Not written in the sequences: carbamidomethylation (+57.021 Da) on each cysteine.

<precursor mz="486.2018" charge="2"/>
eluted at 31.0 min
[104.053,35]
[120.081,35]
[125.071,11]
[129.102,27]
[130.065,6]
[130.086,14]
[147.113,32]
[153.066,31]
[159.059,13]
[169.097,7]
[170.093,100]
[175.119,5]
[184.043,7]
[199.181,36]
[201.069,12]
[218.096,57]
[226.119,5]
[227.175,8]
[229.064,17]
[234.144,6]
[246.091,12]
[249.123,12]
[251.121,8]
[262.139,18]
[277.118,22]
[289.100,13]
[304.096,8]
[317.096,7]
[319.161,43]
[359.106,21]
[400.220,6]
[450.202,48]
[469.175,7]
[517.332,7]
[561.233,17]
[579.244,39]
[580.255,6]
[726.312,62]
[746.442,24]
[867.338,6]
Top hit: NMFEMGDK, probability 99%
Mods: none; Calculated monoisotopic mass: 970.3888 Da; Mass error: +0.2 ppm; Backbone bonds with an ion: 6 of 7; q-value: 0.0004; Measured neutral mass: 970.389 Da
Fragment assignments: {"147.113": "y1", "262.139": "y2", "319.161": "y3", "450.202": "y4", "579.244": "y5", "726.312": "y6", "246.091": "b2", "129.102": "y1-H2O", "130.086": "y1-NH3", "561.233": "y5-H2O", "229.064": "b2-NH3", "218.096": "a2", "249.123": "internal FE-CO", "277.118": "internal FE", "304.096": "internal MGD", "104.053": "imm. M", "120.081": "imm. F"}

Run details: The digestion used trypsin. Spectra were recorded on Q Exactive HF using HCD fragmentation.